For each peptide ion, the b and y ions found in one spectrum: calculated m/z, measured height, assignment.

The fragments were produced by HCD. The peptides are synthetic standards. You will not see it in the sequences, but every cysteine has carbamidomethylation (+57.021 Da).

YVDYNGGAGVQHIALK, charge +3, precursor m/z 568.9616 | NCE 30
147.113 [35] <y1>
260.197 [16] <y2>
263.139 [35] <b2>
331.234 [27] <y3>
378.166 [30] <b3>
404.756 [3] <y7++>
433.266 [10] <y8++>
444.318 [13] <y4>
468.785 [6] <y9++>
497.296 [8] <y10++>
525.806 [30] <y11++>
581.377 [19] <y5>
582.828 [47] <y12++>
664.359 [26] <y13++>
709.436 [22] <y6>
721.873 [100] <y14++>
771.407 [22] <y15++>
808.504 [7] <y7>
865.525 [36] <y8>
936.562 [12] <y9>
993.584 [15] <y10>
1050.605 [24] <y11>
1164.648 [11] <y12>

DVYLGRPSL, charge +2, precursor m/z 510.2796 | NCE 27
132.102 [1] <y1>
215.103 [32] <b2>
219.134 [1] <y2>
316.187 [7] <y3>
321.700 [1] <y6++>
378.166 [33] <b3>
403.232 [33] <y7++>
452.766 [1] <y8++>
472.288 [3] <y4>
491.250 [3] <b4>
529.309 [100] <y5>
642.393 [56] <y6>
704.373 [5] <b6>
805.457 [80] <y7>
888.457 [1] <b8>

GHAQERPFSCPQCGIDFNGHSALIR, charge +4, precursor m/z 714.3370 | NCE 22
175.119 [11] <y1>
195.088 [75] <b2>
266.125 [22] <b3>
340.167 [4] <b6++>
348.711 [6] <y6++>
377.222 [5] <y7++>
472.324 [5] <y4>
507.778 [28] <y9++>
559.356 [11] <y5>
562.279 [19] <y15+++>
565.291 [10] <y10++>
585.759 [25] <b10++>
615.623 [5] <y16+++>
621.833 [6] <y11++>
644.633 [4] <y17+++>
650.344 [13] <y12++>
693.656 [6] <y18+++>
698.315 [16] <b12++>
720.311 [8] <b19+++>
726.007 [5] <y19+++>
730.359 [13] <y13++>
753.437 [11] <y7>
765.997 [6] <b20+++>
778.041 [6] <y20+++>
806.841 [9] <b14++>
821.055 [15] <y21+++>
842.915 [30] <y15++>
856.382 [11] <b23+++>
863.741 [27] <y22+++>
887.420 [100] <y23+++>
920.896 [20] <b16++>
922.930 [7] <y16++>
1170.511 [8] <b10>

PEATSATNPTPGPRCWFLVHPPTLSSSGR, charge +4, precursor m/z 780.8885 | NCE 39
175.119 [14] <y1>
227.103 [65] <b2>
232.140 [2] <y2>
298.140 [34] <b3>
319.172 [3] <y3>
399.187 [7] <b4>
402.714 [25] <y8++>
406.204 [4] <y4>
451.241 [81] <y9++>
486.219 [2] <b5>
493.237 [16] <y5>
519.770 [7] <y10++>
557.257 [2] <b6>
606.321 [17] <y6>
658.304 [3] <b7>
689.341 [3] <b14++>
707.368 [18] <y7>
769.357 [2] <b15++>
804.421 [64] <y8>
901.474 [100] <y9>
1038.533 [12] <y10>
1076.049 [6] <y19++>
1137.601 [5] <y11>
1175.100 [9] <y21++>
1282.645 [3] <y23++>
1397.754 [2] <y13>

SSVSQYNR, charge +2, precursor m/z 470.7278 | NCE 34
175.071 [15] <b2>
175.119 [14] <y1>
274.140 [3] <b3>
289.162 [4] <y2>
452.225 [19] <y3>
580.284 [18] <y4>
667.316 [100] <y5>
766.384 [24] <y6>
853.416 [2] <y7>

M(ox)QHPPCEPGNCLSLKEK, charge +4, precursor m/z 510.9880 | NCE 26
147.113 [16] <y1>
276.155 [5] <y2>
302.687 [5] <y5++>
382.538 [30] <y10+++>
384.152 [5] <b6++>
404.250 [3] <y3>
413.160 [10] <b3>
439.244 [2] <y7++>
448.673 [18] <b7++>
496.266 [3] <y8++>
511.246 [81] <y13+++>
517.334 [6] <y4>
524.776 [11] <y9++>
525.710 [3] <b9++>
543.597 [25] <y14+++>
573.303 [100] <y10++>
582.732 [6] <b10++>
589.284 [8] <y15+++>
604.366 [37] <y5>
607.266 [3] <b5>
631.970 [2] <y16+++>
637.824 [5] <y11++>
662.747 [11] <b11++>
717.451 [8] <y6>
766.366 [3] <y13++>
767.296 [2] <b6>
814.892 [7] <y14++>
896.339 [8] <b7>